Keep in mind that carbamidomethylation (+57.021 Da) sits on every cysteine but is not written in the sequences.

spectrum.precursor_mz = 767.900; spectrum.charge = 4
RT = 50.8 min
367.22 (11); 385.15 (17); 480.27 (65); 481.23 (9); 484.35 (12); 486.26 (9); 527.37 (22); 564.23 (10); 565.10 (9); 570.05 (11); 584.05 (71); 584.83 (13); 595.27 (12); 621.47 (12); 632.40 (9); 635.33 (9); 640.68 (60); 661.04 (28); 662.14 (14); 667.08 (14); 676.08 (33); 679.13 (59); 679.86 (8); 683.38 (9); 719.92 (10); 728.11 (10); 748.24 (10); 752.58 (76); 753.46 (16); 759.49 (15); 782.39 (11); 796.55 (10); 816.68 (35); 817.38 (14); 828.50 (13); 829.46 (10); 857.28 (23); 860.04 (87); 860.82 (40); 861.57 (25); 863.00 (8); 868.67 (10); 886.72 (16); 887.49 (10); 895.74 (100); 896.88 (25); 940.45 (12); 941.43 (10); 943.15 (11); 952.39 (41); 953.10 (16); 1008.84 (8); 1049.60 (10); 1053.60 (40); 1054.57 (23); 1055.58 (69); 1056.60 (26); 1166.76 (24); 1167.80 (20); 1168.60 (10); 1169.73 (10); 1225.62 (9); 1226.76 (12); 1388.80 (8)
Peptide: AAEIVKDTPGAILASQFDNPANPAIHHDR
Confidence: 90%
Elemental formula: C134H210N40O43
Calculated mass: 3067.5475 Da
Matched intensity: 64%
Species: Cutibacterium granulosum
Observed mass: 3067.571 Da
Order taken from the database: A1-I4, K6-T8, P9-A11, N19-A21, N22-I25, H26-R29
Annotated peaks: y16++ or y25+++ 895.74; y15++ 860.04; y13++ 752.58; b12++ 584.05; b21++ 1055.58; y8++ 480.27; b13++ 640.68; y12++ 679.13; y17++ 952.39; b11 1053.60; y14++ 816.68; b14++ 676.08; b12 1166.76; b11 13C 1054.57; b17++ 857.28; b11++ 527.37; b12 13C 1167.80; b4 385.15; b8 828.50; y11++ 621.47; b5 484.35; b4-H2O 367.22; y4 564.23; y17+++ 635.33; y18++ 1008.84

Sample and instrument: Derived from Cutibacterium granulosum DSM 20700. Protease: trypsin. Which instrument and fragmentation? Orbitrap Fusion Lumos and CID. Low-resolution MS/MS; allow 0.5 m/z on fragment masses.